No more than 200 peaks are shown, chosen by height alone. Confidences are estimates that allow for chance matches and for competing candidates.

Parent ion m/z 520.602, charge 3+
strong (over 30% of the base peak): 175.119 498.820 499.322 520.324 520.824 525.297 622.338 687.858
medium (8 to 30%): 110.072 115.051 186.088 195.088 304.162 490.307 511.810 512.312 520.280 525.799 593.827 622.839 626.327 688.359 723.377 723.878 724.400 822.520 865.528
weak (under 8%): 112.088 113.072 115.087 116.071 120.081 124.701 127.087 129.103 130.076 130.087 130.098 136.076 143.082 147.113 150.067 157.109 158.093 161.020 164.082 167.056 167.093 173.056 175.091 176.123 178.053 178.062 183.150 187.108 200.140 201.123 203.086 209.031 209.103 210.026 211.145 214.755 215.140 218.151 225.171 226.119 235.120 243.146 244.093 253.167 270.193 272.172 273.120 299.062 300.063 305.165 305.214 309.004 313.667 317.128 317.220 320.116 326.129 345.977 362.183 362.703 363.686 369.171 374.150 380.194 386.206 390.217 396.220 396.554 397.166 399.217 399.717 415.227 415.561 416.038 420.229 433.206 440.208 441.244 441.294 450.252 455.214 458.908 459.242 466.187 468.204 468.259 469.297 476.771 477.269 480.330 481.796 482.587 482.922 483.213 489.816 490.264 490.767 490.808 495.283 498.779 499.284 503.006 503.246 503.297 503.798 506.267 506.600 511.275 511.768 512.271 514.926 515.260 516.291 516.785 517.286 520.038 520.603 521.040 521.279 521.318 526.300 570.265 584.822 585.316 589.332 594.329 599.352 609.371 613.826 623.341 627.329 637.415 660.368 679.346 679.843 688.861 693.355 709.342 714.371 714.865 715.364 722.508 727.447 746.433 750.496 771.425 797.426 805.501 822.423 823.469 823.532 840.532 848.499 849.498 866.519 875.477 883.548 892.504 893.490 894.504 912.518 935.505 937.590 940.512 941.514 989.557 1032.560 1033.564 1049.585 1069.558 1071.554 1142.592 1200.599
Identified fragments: 175.119 is y_1, 304.162 is y_2, 433.206 is y_3, 570.265 is y_4, 363.686 is y_5++, 420.229 is y_6++, 476.771 is y_7++, 1049.585 is y_8, 525.297 is y_8++, 593.827 is y_9++, 622.338 is y_10++, 415.227 is y_10+++, 687.858 is y_11++, 458.908 is y_11+++, 723.377 is y_12++, 482.587 is y_12+++, 115.051 is b_1, 186.088 is b_2, 317.128 is b_3, 374.150 is b_4, 157.109 is y_1-H2O, 709.342 is y_5-NH3, 822.423 is y_6-NH3, 935.505 is y_7-NH3, 468.259 is y_7-NH3++, 1032.560 is y_8-NH3, 516.291 is y_8-H2O++, 516.785 is y_8-NH3++, 584.822 is y_9-H2O++, 585.316 is y_9-NH3++, 613.826 is y_10-NH3++, 679.346 is y_11-NH3++, 714.371 is y_12-H2O++, 714.865 is y_12-NH3++, 158.093 is a_2, 514.926 is precursor-NH3+++, 520.603 is precursor+++, 167.093 is internal GH-CO, 175.091 is internal AM-CO, 183.150 is internal PL-CO, 195.088 is internal GH, 203.086 is internal AM, 211.145 is internal PL, 235.120 is internal HP, 270.193 is internal LR, 326.129 is internal MGH, 397.166 is internal AMGH, 480.330 is internal PLLR, 746.433 is internal PLLRHE, 110.072 is imm(H), 112.088 is imm(R-NH3), 176.123 is y_1 isotope, 305.165 is y_2 isotope, 415.561 is y_10+++ isotope, 459.242 is y_11+++ isotope, 482.922 is y_12+++ isotope, 515.260 is precursor-NH3+++ isotope, 517.286 is y_8-NH3++ isotope, 525.799 is y_8++ isotope, 526.300 is y_8++ 2nd isotope, 594.329 is y_9++ isotope, 622.839 is y_10++ isotope, 623.341 is y_10++ 2nd isotope, 679.843 is y_11-NH3++ isotope, 688.359 is y_11++ isotope, 688.861 is y_11++ 2nd isotope, 715.364 is y_12-NH3++ isotope, 723.878 is y_12++ isotope, 1033.564 is y_8-NH3 isotope
Plausible peptides:
* (+43.01)-AAMGHPLLRHEER - 90%
Mods: carbamylation on the N-terminus | Formula: C65H106N24O19S | Explained intensity: 43% | Backbone bonds with an ion: 12 of 12 | Protein match: Glycine--tRNA ligase alpha subunit (glyQ, A0A0S4KVG9) | Species: Candidatus Nitrospira | Precursor neutral mass: 1558.784 Da | Residues whose order the peaks leave open: none

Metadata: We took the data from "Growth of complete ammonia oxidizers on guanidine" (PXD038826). Source species: Candidatus Nitrospira inopinata. The enzyme used for digestion was trypsin. Note that the data were acquired on Q Exactive HF with HCD fragmentation.